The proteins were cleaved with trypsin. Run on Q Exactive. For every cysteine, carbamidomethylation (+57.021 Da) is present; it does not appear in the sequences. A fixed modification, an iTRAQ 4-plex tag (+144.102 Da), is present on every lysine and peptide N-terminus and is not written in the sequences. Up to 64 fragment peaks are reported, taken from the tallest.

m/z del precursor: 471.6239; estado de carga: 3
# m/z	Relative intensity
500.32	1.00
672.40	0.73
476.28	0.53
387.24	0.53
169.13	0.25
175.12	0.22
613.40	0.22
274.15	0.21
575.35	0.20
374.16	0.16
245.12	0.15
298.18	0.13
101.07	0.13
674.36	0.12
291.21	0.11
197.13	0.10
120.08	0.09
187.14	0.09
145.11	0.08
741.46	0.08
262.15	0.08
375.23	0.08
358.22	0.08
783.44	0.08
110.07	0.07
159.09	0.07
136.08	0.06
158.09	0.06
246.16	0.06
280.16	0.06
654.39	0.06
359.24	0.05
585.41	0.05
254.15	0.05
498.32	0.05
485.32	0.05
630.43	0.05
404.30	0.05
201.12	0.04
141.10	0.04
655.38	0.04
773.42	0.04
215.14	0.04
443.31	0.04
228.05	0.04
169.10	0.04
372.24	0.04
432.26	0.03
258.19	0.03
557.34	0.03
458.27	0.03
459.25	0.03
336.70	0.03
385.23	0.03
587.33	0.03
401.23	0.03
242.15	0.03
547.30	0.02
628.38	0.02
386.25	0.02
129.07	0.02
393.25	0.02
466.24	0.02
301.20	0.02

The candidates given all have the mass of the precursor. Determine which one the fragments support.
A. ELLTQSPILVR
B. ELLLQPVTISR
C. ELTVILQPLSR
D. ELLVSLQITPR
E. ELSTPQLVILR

Selected: B, ELLLQPVTISR.

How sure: 99%
Labelled peaks:
101.07 → Imm-Q
145.11 → whole tag
158.09 → y1-NH3
169.13 → internal PV-CO
175.12 → y1
187.14 → internal TI-CO
197.13 → internal PV
201.12 → internal VT
215.14 → internal TI
242.15 → internal LQ
245.12 → y2-NH3
246.16 → a1
262.15 → y2
274.15 → b1
280.16 → internal PVT-H2O
298.18 → internal PVT
336.70 → y6++
359.24 → a2
375.23 → y3
387.24 → b2
458.27 → y4-H2O
459.25 → y4-NH3
476.28 → y4
500.32 → b3
557.34 → y5-H2O
575.35 → y5
585.41 → a4
613.40 → b4
654.39 → y6-H2O
655.38 → y6-NH3
672.40 → y6
741.46 → b5
783.44 → y7-NH3